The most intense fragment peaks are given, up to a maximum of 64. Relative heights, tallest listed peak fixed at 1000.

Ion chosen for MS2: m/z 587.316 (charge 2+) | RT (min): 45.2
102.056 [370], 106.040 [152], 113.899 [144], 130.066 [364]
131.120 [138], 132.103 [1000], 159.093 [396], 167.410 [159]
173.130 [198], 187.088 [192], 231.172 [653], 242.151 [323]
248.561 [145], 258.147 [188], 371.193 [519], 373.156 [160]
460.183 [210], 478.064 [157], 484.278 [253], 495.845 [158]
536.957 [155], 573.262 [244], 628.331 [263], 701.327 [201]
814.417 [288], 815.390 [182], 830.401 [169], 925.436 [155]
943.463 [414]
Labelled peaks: 132.103 y1 +L; 231.172 y2 +V; 242.151 b2 +LQ; 371.193 b3 +E; 484.278 b4 +L; 628.331 b6 +SG; 814.417 b7 +W; 943.463 b8 +E; 925.436 b8-H2O; 258.147 internal-LSG; 373.156 internal-GWE; 460.183 internal-SGWE; 102.056 imm E; 159.093 imm W
Sequence: LQELSGWEVL (confident)
PTMs: none | Chemical formula: C54H84N12O17 | Theoretical neutral mass: 1172.6077 Da | Share of listed intensity explained: 65% | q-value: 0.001 | Protein: CO-methylating acetyl-CoA synthase corrinoid iron-sulfur protein large subunit (SAMN02745219_00979, A0A1M6DNA6) | Position in protein: 417-426

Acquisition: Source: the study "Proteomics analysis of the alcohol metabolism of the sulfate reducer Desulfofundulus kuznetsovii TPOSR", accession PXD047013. The sample analysed here came from Desulfofundulus sp. TPOSR. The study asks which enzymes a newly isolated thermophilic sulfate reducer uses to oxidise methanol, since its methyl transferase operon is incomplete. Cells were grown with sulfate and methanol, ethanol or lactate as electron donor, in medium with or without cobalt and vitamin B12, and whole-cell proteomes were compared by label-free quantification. Sample conditions: strain: TPOSR (DSM 110707); genome: GCF_011393055.1; material: cells; treatment: methanol (20 mM) as electron donor; time: mid-exponential phase. Peptides were produced with trypsin as the protease. Setup: Orbitrap Exploris 480, HCD.